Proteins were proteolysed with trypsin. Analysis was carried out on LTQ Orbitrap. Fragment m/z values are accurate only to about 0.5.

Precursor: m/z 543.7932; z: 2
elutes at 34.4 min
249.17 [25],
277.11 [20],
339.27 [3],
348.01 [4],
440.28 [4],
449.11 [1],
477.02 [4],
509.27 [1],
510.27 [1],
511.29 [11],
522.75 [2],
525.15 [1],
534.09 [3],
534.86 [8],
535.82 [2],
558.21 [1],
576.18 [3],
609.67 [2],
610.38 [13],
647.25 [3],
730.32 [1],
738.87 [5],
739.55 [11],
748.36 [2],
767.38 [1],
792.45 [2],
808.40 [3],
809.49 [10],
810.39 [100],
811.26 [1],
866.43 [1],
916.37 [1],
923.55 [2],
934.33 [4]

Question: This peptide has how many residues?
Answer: Residue count: 10.

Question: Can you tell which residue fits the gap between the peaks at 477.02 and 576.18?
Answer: gap=99.16; residue=valine (V); residue mass=99.07

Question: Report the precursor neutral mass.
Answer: 1085.572 Da, i.e. (m/z − 1.00728) × 2.

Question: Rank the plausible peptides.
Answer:
- YLAEVATGEK[+6.0201] - 99%

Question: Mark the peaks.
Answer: 249.17 [a2], 277.11 [b2], 339.27 [y3], 348.01 [b3], 440.28 [y4], 477.02 [b4], 511.29 [y5], 534.86 [precursor-H2O^2], 576.18 [b5], 610.38 [y6], 647.25 [b6], 739.55 [y7], 748.36 [b7], 810.39 [y8], 811.26 [y8+i], 934.33 [b9]